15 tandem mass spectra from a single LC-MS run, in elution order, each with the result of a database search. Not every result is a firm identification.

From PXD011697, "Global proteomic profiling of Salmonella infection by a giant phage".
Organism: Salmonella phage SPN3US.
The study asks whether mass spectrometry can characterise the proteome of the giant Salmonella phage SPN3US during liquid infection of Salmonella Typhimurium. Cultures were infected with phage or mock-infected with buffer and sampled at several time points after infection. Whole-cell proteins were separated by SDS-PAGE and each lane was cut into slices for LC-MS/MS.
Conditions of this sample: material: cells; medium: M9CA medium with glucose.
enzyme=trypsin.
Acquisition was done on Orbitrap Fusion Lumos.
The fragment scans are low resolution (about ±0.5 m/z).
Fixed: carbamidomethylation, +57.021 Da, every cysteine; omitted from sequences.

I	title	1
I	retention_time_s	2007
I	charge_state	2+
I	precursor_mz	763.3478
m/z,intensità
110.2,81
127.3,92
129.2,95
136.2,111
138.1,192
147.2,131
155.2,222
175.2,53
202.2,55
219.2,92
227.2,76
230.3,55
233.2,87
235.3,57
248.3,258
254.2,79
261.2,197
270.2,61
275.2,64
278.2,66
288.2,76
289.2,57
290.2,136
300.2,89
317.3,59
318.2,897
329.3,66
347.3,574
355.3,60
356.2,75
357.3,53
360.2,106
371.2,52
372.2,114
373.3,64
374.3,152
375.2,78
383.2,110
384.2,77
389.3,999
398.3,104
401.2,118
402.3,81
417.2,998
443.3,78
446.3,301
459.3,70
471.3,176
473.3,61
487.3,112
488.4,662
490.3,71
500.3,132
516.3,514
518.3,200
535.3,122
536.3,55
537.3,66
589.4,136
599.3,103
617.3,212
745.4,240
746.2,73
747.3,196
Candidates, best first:
1. AM[Oxidation]EGFNLPDHHNK | 90%
Modified residues: oxidation on M2 | Chemical formula: C65H96N20O21S | Precursor mass error: +2.0 ppm | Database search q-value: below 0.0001 | Protein match: Putative virion structural protein 21 (SPN3US_0203, G5DEU6) | Organism: Salmonella phage | Precursor neutral mass: 1524.681 Da
Annotated peaks: [(110.2, "Imm-H"), (129.2, "y1-H2O"), (147.2, "y1"), (219.2, "b2"), (261.2, "y2"), (374.3, "y6²⁺"), (398.3, "y3"), (518.3, "y4-NH3"), (535.3, "y4"), (536.3, "y4 isotope"), (747.3, "y6")]

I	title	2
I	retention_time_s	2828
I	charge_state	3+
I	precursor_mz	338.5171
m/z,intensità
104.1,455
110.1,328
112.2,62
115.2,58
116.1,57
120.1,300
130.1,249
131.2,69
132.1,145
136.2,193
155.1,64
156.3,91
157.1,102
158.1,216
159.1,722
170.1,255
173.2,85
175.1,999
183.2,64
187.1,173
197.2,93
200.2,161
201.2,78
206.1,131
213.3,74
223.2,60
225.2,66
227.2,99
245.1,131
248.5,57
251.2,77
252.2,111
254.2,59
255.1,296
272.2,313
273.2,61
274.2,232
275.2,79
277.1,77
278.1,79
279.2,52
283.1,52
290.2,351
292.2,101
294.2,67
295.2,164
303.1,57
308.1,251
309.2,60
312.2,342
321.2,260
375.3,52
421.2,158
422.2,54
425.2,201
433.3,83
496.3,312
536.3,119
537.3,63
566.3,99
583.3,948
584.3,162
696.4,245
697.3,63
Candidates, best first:
1. MWLSAIHR | 99%
Modified residues: none | Chemical formula: C46H72N14O10S | Precursor mass error: +1.8 ppm | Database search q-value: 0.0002 | Protein match: Uncharacterized protein (SPN3US_0110, G5DEK3) | Organism: Salmonella phage | Precursor neutral mass: 1012.529 Da
Annotated peaks: [(104.1, "Imm-M"), (110.1, "Imm-H"), (157.1, "y1-H2O or y2²⁺"), (158.1, "y1-NH3"), (159.1, "Imm-W"), (175.1, "y1"), (213.3, "y3²⁺"), (290.2, "a2"), (292.2, "y5²⁺"), (294.2, "y2-H2O"), (312.2, "y2"), (425.2, "y3"), (496.3, "y4"), (566.3, "y5-NH3"), (583.3, "y5"), (584.3, "y5 isotope"), (696.4, "y6"), (697.3, "y6 isotope")]

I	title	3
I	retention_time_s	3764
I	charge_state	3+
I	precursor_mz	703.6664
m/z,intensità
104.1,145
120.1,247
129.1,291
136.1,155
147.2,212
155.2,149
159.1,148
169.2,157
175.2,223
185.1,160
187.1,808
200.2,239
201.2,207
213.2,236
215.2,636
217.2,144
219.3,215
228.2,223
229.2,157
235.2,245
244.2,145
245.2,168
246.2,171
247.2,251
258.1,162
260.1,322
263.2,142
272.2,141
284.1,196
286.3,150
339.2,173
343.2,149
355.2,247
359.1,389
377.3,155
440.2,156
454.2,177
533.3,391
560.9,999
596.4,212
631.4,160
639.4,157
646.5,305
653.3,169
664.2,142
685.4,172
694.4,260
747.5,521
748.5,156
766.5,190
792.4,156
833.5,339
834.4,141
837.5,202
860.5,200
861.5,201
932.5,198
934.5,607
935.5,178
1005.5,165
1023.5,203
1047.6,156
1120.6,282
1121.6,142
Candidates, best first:
1. MMSGQEQPDSGTITLGETVK | 90%
Modified residues: none | Chemical formula: C86H145N23O34S2 | Precursor mass error: +0.4 ppm | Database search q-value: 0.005 | Precursor neutral mass: 2107.977 Da
Annotated peaks: [(104.1, "Imm-M"), (129.1, "y1-H2O"), (147.2, "y1"), (228.2, "y2-H2O"), (235.2, "a2"), (245.2, "b2-H2O"), (246.2, "y2"), (263.2, "b2"), (533.3, "y5"), (646.5, "y6"), (664.2, "b6"), (747.5, "y7"), (748.5, "y7 isotope"), (792.4, "b7"), (860.5, "y8"), (932.5, "b18²⁺")]

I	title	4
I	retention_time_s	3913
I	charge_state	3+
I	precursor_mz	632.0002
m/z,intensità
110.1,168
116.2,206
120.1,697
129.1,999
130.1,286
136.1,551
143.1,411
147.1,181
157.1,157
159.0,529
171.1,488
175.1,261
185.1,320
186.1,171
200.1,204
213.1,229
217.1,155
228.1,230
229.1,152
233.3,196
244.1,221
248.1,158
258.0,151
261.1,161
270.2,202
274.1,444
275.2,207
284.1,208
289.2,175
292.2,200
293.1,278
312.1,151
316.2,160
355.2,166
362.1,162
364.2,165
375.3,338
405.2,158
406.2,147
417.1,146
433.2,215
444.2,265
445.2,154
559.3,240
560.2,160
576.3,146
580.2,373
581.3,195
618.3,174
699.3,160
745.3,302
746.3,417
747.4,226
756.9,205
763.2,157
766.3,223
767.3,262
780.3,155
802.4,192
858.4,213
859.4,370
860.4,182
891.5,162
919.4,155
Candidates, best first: unidentified
Precursor neutral mass: 1892.979 Da

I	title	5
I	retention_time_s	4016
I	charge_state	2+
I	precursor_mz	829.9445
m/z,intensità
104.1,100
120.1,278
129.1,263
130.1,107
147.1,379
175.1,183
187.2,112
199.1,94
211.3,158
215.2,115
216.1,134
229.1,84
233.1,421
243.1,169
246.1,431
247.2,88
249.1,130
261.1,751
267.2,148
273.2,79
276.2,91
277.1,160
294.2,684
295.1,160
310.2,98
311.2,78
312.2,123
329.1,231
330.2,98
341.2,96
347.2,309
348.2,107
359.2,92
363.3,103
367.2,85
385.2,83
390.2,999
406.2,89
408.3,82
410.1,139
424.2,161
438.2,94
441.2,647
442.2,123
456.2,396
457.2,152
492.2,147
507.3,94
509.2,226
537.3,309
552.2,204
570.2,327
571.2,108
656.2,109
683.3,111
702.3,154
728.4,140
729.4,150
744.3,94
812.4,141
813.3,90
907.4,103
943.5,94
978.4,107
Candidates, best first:
1. MNTLEQTIGNTPLVK | 90%
Modified residues: none | Chemical formula: C71H123N19O24S | Precursor mass error: +2.1 ppm | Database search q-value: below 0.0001 | Precursor neutral mass: 1657.874 Da
Annotated peaks: [(129.1, "y1-H2O"), (147.1, "y1"), (229.1, "y2-NH3 or b2-NH3"), (246.1, "b2 or y2"), (329.1, "b3-H2O"), (347.2, "b3"), (359.2, "y3"), (456.2, "y4"), (457.2, "y4 isotope"), (728.4, "y7")]

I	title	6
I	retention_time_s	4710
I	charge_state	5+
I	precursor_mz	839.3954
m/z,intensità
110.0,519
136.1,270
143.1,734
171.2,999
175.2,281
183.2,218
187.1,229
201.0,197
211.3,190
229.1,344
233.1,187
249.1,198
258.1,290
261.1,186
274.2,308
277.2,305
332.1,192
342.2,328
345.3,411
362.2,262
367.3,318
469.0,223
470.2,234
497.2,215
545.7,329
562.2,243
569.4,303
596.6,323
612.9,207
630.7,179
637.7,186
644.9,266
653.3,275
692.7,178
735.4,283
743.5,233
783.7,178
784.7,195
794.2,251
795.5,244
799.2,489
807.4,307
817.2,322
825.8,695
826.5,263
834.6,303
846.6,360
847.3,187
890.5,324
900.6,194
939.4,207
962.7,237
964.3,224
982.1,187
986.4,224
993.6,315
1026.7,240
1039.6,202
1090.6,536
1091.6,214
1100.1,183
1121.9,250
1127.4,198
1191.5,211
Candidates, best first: not identified
Precursor neutral mass: 4191.941 Da

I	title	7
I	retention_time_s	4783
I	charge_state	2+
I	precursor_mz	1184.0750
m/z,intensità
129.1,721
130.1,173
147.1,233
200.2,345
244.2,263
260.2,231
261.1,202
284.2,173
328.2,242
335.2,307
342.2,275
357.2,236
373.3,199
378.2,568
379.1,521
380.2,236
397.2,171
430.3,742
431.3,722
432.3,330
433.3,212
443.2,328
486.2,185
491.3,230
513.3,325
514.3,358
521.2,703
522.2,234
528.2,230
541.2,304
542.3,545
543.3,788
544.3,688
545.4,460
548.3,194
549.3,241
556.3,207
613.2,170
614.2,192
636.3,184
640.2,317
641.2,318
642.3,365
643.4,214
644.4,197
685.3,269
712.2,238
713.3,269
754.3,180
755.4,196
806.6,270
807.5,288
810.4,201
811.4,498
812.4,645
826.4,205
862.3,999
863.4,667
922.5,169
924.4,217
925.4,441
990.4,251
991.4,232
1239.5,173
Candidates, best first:
1. AKQDLEMEALTFKPEDWGMK | 99%
Modified residues: none | Chemical formula: C105H163N25O33S2 | Precursor mass error: +2.9 ppm | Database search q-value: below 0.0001 | Precursor neutral mass: 2366.135 Da
Annotated peaks: [(129.1, "y1-H2O"), (147.1, "y1"), (200.2, "b2"), (328.2, "b3"), (335.2, "y3"), (443.2, "b4"), (521.2, "y4"), (522.2, "y4 isotope"), (528.2, "a5"), (556.3, "b5"), (636.3, "y5"), (685.3, "b6"), (862.3, "y7"), (863.4, "y7 isotope"), (990.4, "y8")]

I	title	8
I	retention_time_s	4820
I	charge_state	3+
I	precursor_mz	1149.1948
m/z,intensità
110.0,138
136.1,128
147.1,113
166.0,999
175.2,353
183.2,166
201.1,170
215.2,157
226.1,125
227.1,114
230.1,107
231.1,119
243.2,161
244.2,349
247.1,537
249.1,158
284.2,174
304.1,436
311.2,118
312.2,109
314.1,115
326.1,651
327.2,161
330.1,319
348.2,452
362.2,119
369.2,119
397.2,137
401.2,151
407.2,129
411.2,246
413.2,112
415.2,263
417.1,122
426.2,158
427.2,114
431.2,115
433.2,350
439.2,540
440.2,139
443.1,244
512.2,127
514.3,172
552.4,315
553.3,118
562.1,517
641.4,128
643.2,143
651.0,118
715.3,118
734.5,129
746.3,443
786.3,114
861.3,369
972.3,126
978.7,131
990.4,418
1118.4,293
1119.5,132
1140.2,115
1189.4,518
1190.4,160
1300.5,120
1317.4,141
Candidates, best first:
1. VM[Oxidation]TLAESMTEHPELTAEEIQAQEDAIEEER | 90%
Modified residues: oxidation on M2 | Chemical formula: C142H229N37O58S2 | Precursor mass error: +2.2 ppm | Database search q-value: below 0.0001 | Protein match: Uncharacterized protein (SPN3US_0055, G5DEE8) | Organism: Salmonella phage | Precursor neutral mass: 3444.563 Da
Annotated peaks: [(110.0, "Imm-H"), (175.2, "y1"), (247.1, "b2"), (304.1, "y2"), (330.1, "b3-H2O"), (348.2, "b3"), (415.2, "y3-H2O"), (433.2, "y3"), (443.1, "b4-H2O"), (562.1, "y4"), (643.2, "b6-H2O"), (746.3, "y6"), (861.3, "y7"), (972.3, "y8-H2O or y25³⁺"), (990.4, "y8"), (1118.4, "y9"), (1119.5, "y9 isotope"), (1189.4, "y10"), (1190.4, "y10 isotope"), (1300.5, "y11-NH3"), (1317.4, "y11")]

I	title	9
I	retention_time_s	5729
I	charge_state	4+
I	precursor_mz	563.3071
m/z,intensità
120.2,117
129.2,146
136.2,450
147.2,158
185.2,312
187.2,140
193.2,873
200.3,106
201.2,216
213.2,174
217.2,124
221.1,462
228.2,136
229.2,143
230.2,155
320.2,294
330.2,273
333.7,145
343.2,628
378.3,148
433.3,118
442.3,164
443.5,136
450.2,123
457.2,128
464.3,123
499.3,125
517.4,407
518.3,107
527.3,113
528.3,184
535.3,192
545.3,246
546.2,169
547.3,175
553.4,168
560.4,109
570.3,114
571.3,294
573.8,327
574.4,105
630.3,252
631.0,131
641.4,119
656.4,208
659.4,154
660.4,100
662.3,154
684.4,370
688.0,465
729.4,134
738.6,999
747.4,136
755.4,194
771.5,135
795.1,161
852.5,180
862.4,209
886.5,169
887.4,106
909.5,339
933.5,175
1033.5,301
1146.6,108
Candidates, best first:
1. GYVLNDITDLLFDDKGKPVK | 99%
Modified residues: none | Chemical formula: C103H164N24O32 | Precursor mass error: +2.2 ppm | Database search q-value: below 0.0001 | Protein match: ribonuclease H (SPN3US_0207, G5DEV0) | Organism: Salmonella phage | Precursor neutral mass: 2249.199 Da
Annotated peaks: [(120.2, "Imm-F"), (136.2, "Imm-Y"), (147.2, "y1"), (193.2, "a2"), (221.1, "b2"), (320.2, "b3"), (343.2, "y3"), (433.3, "b4"), (517.4, "y9²⁺"), (528.3, "y5"), (547.3, "b5"), (573.8, "y10²⁺"), (630.3, "y11²⁺"), (656.4, "y6"), (662.3, "b6"), (688.0, "y12²⁺"), (738.6, "y13²⁺"), (747.4, "a7"), (771.5, "y7"), (795.1, "y14²⁺"), (852.5, "y15²⁺"), (862.4, "b15²⁺"), (886.5, "y8"), (887.4, "y8 isotope"), (909.5, "y16²⁺"), (1033.5, "y9"), (1146.6, "y10")]

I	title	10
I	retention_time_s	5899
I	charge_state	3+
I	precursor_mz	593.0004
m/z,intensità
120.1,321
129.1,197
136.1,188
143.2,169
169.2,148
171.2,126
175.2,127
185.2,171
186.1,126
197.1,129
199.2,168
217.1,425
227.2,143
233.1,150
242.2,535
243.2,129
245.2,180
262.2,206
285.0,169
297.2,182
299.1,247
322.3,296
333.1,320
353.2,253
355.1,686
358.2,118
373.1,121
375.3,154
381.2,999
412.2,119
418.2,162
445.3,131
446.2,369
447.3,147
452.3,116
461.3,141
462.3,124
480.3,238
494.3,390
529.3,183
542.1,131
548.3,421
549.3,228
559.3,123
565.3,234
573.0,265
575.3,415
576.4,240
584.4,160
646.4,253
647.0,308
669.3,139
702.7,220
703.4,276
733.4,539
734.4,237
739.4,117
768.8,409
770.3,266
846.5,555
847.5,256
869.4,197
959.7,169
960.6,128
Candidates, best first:
1. AGLMLFNAIIGKPEFR | 99%
Modified residues: none | Chemical formula: C83H133N21O20S | Precursor mass error: +2.1 ppm | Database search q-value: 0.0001 | Precursor neutral mass: 1775.979 Da
Annotated peaks: [(120.1, "Imm-F"), (129.1, "b2"), (175.2, "y1"), (242.2, "b3"), (322.3, "y2"), (373.1, "b4"), (480.3, "y8²⁺"), (548.3, "y4"), (573.0, "y10²⁺"), (646.4, "y11²⁺"), (733.4, "y6"), (734.4, "y6 isotope"), (768.8, "y13²⁺"), (846.5, "y7"), (847.5, "y7 isotope"), (959.7, "y8"), (960.6, "y8 isotope")]

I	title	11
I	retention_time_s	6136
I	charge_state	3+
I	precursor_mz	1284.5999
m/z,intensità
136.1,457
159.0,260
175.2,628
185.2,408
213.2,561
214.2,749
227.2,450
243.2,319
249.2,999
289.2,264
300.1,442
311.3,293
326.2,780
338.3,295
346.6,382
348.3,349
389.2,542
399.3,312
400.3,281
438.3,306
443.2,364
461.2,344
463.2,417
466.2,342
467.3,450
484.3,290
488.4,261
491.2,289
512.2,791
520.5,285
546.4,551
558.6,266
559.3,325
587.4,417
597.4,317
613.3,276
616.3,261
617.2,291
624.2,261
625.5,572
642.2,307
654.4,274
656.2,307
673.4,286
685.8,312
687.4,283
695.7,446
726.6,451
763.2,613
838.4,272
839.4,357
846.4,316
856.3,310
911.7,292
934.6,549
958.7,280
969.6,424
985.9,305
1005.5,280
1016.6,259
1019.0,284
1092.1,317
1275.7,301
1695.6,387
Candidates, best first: unassigned
Precursor neutral mass: 3850.778 Da

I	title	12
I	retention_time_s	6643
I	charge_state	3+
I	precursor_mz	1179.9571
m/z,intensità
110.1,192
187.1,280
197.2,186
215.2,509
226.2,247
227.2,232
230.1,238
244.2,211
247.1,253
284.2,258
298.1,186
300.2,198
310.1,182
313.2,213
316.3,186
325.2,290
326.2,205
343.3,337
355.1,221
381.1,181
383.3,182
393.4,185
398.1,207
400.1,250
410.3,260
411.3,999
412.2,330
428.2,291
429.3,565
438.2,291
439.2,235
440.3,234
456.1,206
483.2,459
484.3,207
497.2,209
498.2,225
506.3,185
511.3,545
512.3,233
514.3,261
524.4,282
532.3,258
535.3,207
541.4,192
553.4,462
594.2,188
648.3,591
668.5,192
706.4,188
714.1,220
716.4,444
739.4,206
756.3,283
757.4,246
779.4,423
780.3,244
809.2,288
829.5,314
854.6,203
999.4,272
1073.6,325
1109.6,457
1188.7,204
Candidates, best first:
1. TLITLPENAHVMPPLVIEDEHDMLLAITQAGR | 90%
Modified residues: none | Chemical formula: C156H257N41O48S2 | Precursor mass error: +3.5 ppm | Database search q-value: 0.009 | Precursor neutral mass: 3536.849 Da
Annotated peaks: [(110.1, "Imm-H"), (187.1, "a2"), (197.2, "b2-H2O"), (215.2, "b2"), (300.2, "a3"), (411.3, "b4-H2O"), (412.2, "b4-H2O isotope"), (429.3, "b4"), (514.3, "y5-H2O"), (524.4, "b5-H2O"), (532.3, "y5"), (716.4, "y7"), (829.5, "y8"), (1073.6, "y10"), (1109.6, "y20²⁺"), (1188.7, "y11")]

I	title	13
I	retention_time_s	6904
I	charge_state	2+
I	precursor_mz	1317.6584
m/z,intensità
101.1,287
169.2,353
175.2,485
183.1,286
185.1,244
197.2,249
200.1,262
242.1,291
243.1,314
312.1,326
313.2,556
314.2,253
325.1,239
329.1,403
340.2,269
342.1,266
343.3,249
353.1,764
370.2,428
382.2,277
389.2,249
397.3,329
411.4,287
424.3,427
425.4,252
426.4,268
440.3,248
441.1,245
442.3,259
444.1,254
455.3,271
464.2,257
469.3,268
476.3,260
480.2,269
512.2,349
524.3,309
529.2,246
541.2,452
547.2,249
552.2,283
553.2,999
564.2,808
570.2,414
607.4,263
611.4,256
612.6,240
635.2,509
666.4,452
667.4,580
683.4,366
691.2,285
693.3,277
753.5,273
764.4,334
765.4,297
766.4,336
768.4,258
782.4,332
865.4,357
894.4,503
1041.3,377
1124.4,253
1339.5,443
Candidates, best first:
1. QLQAEIVVSLVDSQTEGAMAPYER | 99%
Modified residues: none | Chemical formula: C113H184N30O40S | Precursor mass error: +0.6 ppm | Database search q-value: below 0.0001 | Protein match: Uncharacterized protein (SPN3US_0022, G5DEB5) | Organism: Salmonella phage | Precursor neutral mass: 2633.302 Da
Annotated peaks: [(101.1, "a1"), (175.2, "y1"), (242.1, "b2"), (342.1, "a3"), (353.1, "b3-NH3"), (370.2, "b3"), (547.2, "y4-NH3"), (552.2, "b5-H2O"), (553.2, "b5-NH3"), (564.2, "y4"), (570.2, "b5"), (635.2, "y5"), (666.4, "b6-NH3"), (683.4, "b6"), (764.4, "b7-H2O"), (766.4, "y6"), (768.4, "y14-H2O²⁺"), (782.4, "b7"), (894.4, "y8"), (1124.4, "y10"), (1339.5, "y12")]

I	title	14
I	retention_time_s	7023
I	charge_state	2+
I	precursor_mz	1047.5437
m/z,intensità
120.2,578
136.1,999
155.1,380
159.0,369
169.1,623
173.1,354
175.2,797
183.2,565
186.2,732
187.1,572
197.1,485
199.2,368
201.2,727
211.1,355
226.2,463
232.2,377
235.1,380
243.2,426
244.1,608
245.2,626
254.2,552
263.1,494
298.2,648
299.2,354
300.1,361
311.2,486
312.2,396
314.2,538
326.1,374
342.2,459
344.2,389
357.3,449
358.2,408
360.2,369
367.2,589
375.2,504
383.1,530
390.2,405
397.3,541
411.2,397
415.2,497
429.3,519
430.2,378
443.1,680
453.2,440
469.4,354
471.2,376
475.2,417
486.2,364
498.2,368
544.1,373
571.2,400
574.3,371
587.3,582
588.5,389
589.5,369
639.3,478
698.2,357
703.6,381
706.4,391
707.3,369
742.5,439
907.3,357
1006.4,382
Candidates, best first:
1. [Gln->pyro-Glu]-QNIPVNLYYLTAFVGADGR | 55%
2. FGGQVLDTVDIENYISVPK | 10%
Precursor neutral mass: 2093.073 Da
Annotated peaks, taking the likeliest candidate: [(120.2, "Imm-F"), (136.1, "Imm-Y"), (175.2, "y1"), (226.2, "b2"), (232.2, "y2"), (311.2, "a3"), (475.2, "y5"), (574.3, "y6"), (1006.4, "y10")]

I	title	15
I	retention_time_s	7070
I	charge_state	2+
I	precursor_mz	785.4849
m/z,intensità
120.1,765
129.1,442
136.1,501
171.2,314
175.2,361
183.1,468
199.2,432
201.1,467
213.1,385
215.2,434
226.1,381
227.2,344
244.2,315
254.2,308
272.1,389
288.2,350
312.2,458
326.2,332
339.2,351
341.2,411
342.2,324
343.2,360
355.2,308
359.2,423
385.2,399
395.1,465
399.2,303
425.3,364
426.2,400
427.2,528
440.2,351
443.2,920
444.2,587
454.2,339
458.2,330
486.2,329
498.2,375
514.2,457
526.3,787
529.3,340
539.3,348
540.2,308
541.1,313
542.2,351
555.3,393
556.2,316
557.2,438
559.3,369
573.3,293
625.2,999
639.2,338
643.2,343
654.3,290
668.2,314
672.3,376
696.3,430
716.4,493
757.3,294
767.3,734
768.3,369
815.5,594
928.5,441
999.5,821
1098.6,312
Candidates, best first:
1. LSAAEVALVTTLLLR | 99%
Modified residues: none | Chemical formula: C71H128N18O21 | Precursor mass error: +3.2 ppm | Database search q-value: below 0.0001 | Precursor neutral mass: 1568.955 Da
Annotated peaks: [(175.2, "y1"), (201.1, "b2"), (272.1, "b3"), (288.2, "y2"), (343.2, "b4"), (514.2, "y4"), (716.4, "y6"), (815.5, "y7"), (928.5, "y8"), (999.5, "y9"), (1098.6, "y10")]